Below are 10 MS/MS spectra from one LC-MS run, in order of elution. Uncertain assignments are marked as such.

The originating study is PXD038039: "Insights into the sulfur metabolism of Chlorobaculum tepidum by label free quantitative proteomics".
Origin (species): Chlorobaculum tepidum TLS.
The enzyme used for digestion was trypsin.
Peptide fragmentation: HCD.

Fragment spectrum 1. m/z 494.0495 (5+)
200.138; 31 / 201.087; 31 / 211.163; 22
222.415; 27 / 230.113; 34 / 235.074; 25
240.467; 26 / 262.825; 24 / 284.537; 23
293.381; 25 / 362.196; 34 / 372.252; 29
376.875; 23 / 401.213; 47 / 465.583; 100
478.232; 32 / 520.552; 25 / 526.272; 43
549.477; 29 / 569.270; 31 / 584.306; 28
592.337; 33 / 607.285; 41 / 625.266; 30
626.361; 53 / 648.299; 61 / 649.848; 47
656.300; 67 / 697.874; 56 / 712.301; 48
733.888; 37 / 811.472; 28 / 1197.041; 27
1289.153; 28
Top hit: AETQQSNIEAPDNEKGKPKPER (low)
Measured neutral mass: 2465.211 Da
Identified fragments: {"b2": 201.087, "y3": 401.213, "y12+++": 465.583, "y5": 626.361, "y12++": 697.874, "y7": 811.472}
Looks chimeric with: KNDPGGSLSM[+15.9949]SM[+15.9949]PK, 3+, precursor 494.23. Ions: y4 478.232, b6 569.270, y5 625.266, b7 656.300, y6 712.301

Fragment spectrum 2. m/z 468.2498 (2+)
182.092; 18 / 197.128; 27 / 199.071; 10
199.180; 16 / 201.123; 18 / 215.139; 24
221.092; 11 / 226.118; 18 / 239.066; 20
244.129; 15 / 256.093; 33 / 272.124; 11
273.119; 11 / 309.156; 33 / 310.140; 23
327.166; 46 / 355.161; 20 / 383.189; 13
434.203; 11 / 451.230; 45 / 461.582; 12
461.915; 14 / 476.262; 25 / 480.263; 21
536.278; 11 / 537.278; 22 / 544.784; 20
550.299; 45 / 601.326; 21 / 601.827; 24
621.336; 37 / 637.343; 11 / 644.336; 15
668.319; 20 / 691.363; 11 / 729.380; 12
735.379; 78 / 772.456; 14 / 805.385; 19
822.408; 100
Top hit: LSNAVFER (high)
Modified residues: none | Formula: C41H66N12O13 | Measured neutral mass: 934.485 Da | Residues the ladder does not order: F6-R8
Identified fragments: {"b2": 201.123, "int SNA": 273.119, "y3-NH3": 434.203, "y3": 451.230, "y4": 550.299, "y5": 621.336, "y6": 735.379, "y7-NH3": 805.385, "y7": 822.408}

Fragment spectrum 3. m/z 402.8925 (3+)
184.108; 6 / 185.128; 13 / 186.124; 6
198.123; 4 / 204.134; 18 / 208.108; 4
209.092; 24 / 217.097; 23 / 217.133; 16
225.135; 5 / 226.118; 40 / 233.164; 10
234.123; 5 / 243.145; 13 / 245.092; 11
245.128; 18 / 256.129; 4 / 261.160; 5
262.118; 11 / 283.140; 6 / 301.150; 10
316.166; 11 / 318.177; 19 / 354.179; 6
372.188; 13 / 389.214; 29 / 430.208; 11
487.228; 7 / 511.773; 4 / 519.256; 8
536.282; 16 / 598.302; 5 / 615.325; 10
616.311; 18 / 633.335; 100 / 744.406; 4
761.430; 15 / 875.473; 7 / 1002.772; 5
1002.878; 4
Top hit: ALFNKPFANGK (high)
Modified residues: none | Formula: C57H87N15O14 | Measured neutral mass: 1205.656 Da | Residues the ladder does not order: A1-L2, G10-K11
Identified fragments: {"b2": 185.128, "y2-H2O": 186.124, "y2": 204.134, "int PF-CO": 217.133, "int LF-CO": 233.164, "int FN-CO": 234.123, "int NK": 243.145, "int PF": 245.128, "int LF": 261.160, "int FN": 262.118, "y3-NH3": 301.150, "int PFA": 316.166, "y3": 318.177, "y4-NH3": 372.188, "y4": 389.214, "int PFAN": 430.208, "int PFANG": 487.228, "y9++": 511.773, "y5-NH3": 519.256, "y5": 536.282, "y6-NH3": 616.311, "y6": 633.335, "y7-NH3": 744.406, "y7": 761.430, "y8": 875.473}

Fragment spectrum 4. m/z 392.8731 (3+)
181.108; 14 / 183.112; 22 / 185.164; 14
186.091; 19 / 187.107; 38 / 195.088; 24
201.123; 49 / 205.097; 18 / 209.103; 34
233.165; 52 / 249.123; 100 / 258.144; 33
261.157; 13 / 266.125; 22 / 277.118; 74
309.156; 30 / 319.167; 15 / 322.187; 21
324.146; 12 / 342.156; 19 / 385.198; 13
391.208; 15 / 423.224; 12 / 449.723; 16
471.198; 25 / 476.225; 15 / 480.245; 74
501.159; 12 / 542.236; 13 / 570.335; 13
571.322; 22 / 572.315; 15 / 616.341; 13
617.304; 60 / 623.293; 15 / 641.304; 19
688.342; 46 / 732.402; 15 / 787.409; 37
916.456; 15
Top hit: LFEVAHGFEK (high)
Modified residues: none | Formula: C56H81N13O15 | Measured neutral mass: 1175.597 Da | Residues the ladder does not order: L1-F2, F8-K10
Identified fragments: {"a2": 233.165, "y2-H2O": 258.144, "b2": 261.157, "int AHG": 266.125, "y5++": 309.156, "int HGF": 342.156, "y3": 423.224, "y8-H2O++": 449.723, "int HGFE": 471.198, "y4": 480.245, "y5": 617.304, "y6": 688.342, "y7": 787.409, "y8": 916.456}

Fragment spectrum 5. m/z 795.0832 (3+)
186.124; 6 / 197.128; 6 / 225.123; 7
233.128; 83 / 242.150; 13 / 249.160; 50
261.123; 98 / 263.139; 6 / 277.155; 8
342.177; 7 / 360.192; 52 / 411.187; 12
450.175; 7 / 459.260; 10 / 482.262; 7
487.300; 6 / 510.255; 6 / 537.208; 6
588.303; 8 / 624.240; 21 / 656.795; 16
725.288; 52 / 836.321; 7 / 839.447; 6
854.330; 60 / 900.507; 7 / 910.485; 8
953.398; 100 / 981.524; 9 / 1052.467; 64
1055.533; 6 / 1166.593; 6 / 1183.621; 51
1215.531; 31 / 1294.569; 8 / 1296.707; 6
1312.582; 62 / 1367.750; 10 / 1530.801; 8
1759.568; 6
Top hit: LQADPTVQYAIPGESRPLHYK (fairly high)
Modified residues: none | Formula: C108H167N29O32 | Measured neutral mass: 2382.228 Da | Residues the ladder does not order: L1-Q2, A3-Q8, P12-E14, S15-K21
Identified fragments: {"b2-NH3": 225.123, "b2": 242.150, "b4-NH3": 411.187, "y7": 900.507, "y10-NH3": 1166.593, "y10": 1183.621, "y11": 1296.707, "y12": 1367.750, "y13": 1530.801}

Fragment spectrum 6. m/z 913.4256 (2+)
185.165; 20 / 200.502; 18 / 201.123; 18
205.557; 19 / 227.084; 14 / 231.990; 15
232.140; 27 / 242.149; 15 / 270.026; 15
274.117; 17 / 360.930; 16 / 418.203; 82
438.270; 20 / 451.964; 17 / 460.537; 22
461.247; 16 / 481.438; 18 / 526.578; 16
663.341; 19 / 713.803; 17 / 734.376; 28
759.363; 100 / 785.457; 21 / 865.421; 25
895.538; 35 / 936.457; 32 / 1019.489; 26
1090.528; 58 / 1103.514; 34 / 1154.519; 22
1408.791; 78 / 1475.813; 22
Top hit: SLENDLAM[+15.9949]AMASSSGGIR (fairly high)
Modified residues: oxidation on M8 | Formula: C72H124N22O29S2 | Measured neutral mass: 1824.837 Da | Residues the ladder does not order: S1-L2, E3-L6, A7-M8, S12-R18
Identified fragments: {"b2": 201.123, "y7": 663.341, "y8": 734.376, "y9": 865.421, "y10": 936.457, "y11-CH4SO": 1019.489, "y12-CH4SO": 1090.528, "y12": 1154.519}

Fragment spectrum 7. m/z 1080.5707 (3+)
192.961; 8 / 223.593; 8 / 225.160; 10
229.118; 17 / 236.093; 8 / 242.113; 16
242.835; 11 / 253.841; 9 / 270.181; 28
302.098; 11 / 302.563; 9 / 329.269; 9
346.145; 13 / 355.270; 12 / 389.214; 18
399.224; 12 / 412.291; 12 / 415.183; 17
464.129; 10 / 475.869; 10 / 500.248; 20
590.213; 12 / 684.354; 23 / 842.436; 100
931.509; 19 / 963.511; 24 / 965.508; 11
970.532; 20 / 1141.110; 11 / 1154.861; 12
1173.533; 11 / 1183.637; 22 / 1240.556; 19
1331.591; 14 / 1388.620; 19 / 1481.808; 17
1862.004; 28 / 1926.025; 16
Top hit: VGLIDADLYGPSIPTM[+15.9949]VGLQNVKPEVQNQK (fairly high)
Modified residues: oxidation on M16 | Formula: C143H235N37O46S | Measured neutral mass: 3238.690 Da | Residues the ladder does not order: V1-L3, I4-D7, L8-I13, P14-V17, G18-Q20, N21-V22, P24-Q27, N28-K30
Identified fragments: {"int ID": 229.118, "int GPS": 242.113, "b3": 270.181, "int DAD": 302.098, "int PTM[+15.9949]": 346.145, "y3": 389.214, "int GLID": 399.224, "int IDAD": 415.183, "y4-NH3": 500.248, "b7": 684.354, "y7": 842.436, "y17-CH4SO++": 931.509, "y17++": 963.511, "y8": 970.532, "y10": 1183.637, "y13": 1481.808, "y17-CH4SO": 1862.004, "y17": 1926.025}

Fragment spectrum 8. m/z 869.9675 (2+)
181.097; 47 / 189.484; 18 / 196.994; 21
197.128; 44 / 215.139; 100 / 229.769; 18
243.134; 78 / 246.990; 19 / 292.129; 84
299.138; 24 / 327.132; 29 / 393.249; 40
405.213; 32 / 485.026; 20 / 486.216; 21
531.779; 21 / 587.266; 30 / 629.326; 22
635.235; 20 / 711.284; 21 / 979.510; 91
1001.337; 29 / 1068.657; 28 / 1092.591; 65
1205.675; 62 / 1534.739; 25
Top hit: ELYQLLTENEIFVK (fairly high)
Modified residues: none | Formula: C81H127N17O25 | Measured neutral mass: 1737.920 Da | Residues the ladder does not order: E1-L2, Y3-Q4, T7-I11, F12-K14
Identified fragments: {"a2": 215.139, "b2": 243.134, "int YQ": 292.129, "y3": 393.249, "int LYQ": 405.213, "int ENEI": 486.216, "b5-H2O": 629.326, "y8": 979.510, "y9": 1092.591, "y10": 1205.675}

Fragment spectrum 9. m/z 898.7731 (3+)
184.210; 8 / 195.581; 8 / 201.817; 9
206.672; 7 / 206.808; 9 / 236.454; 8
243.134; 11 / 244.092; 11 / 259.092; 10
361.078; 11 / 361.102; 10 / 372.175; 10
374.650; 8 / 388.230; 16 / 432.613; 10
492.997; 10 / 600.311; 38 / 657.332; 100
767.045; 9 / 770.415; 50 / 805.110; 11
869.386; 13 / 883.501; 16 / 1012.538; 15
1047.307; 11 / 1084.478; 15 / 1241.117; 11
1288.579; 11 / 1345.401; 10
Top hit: NTPIEADDEVLDQLEEILGPDNVR (fairly high)
Modified residues: none | Formula: C114H184N30O45 | Measured neutral mass: 2693.297 Da | Residues the ladder does not order: N1-V10, L11-E15, P20-D21, N22-R24
Identified fragments: {"int IE": 243.134, "int DQ": 244.092, "int EE": 259.092, "int LEE": 372.175, "y3": 388.230, "y5": 600.311, "y6": 657.332, "y7": 770.415, "y8": 883.501, "y9": 1012.538, "b10": 1084.478}

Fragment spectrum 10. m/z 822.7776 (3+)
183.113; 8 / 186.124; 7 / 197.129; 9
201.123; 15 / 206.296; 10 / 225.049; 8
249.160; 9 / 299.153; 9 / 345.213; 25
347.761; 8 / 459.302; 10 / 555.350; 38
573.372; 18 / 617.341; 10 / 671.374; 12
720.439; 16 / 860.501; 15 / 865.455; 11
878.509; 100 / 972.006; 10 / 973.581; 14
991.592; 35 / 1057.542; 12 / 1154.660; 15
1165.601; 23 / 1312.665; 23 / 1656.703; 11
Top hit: VTFPSHPVVSNFYLGTFTALLR (fairly high)
Modified residues: none | Formula: C118H176N28O30 | Measured neutral mass: 2465.311 Da | Residues the ladder does not order: V1-T2, F3-V8, V9-N11, G15-T16, T18-R22
Identified fragments: {"b2-H2O": 183.113, "int PV": 197.129, "b2": 201.123, "y5": 573.372, "int PSHPVV": 617.341, "y6": 720.439, "y8-H2O": 860.501, "b8": 865.455, "y8": 878.509, "y9-H2O": 973.581, "y9": 991.592, "y10": 1154.660, "b11": 1165.601, "b12": 1312.665}